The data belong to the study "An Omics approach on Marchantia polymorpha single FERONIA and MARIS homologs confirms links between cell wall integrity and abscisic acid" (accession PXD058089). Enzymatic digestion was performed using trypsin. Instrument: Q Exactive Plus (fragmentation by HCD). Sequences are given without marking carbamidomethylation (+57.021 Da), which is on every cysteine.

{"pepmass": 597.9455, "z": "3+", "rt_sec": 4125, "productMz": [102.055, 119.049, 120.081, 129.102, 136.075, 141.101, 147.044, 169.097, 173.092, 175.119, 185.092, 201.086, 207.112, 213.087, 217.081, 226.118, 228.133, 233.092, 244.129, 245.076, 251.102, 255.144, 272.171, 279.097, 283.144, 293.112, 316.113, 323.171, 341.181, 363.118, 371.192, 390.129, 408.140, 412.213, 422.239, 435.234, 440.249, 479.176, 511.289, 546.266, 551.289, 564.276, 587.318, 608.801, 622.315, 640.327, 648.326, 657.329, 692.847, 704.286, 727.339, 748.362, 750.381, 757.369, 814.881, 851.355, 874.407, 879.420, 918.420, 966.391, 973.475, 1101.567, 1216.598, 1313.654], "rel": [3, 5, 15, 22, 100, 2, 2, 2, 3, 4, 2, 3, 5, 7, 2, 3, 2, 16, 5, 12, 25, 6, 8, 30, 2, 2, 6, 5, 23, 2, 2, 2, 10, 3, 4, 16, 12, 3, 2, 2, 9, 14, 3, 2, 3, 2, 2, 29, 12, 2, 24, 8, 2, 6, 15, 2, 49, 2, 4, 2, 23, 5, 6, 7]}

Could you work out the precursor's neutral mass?
First m/z − 1.00728, then × 3: 1790.815 Da.

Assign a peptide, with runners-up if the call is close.
YDEAPDKVFYEYPR - 99%

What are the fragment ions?
175.12 y1; 272.17 y2; 435.23 y3; 564.28 y4; 727.34 y5; 874.41 y6; 973.48 y7; 1101.57 y8; 551.29 y8++; 1216.60 y9; 608.80 y9++; 1313.65 y10; 657.33 y10++; 692.85 y11++; 757.37 y12++; 814.88 y13++; 279.10 b2; 408.14 b3; 479.18 b4; 918.42 b8; 255.14 y2-NH3; 546.27 y4-H2O; 648.33 y10-H2O++; 748.36 y12-H2O++; 390.13 b3-H2O; 251.10 a2; 141.10 int(AP-CO); 169.10 int(AP); 173.09 int(EA-CO); 185.09 int(PD-CO); 201.09 int(EA); 213.09 int(PD); 217.08 int(DE-CO); 244.13 int(DK); 245.08 int(DE); 293.11 int(YE); 316.11 int(DEA); 341.18 int(PDK); 440.25 int(PDKV); 587.32 int(PDKVF); 750.38 int(PDKVFY); 102.06 immonium E; 120.08 immonium F; 136.08 immonium Y

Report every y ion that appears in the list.
y1, y2, y3, y4, y5, y6, y7, y8, y9, y10, y11, y12 and y13.

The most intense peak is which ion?
The identity of the m/z 136.075 peak is immonium Y: the immonium ion of tyrosine.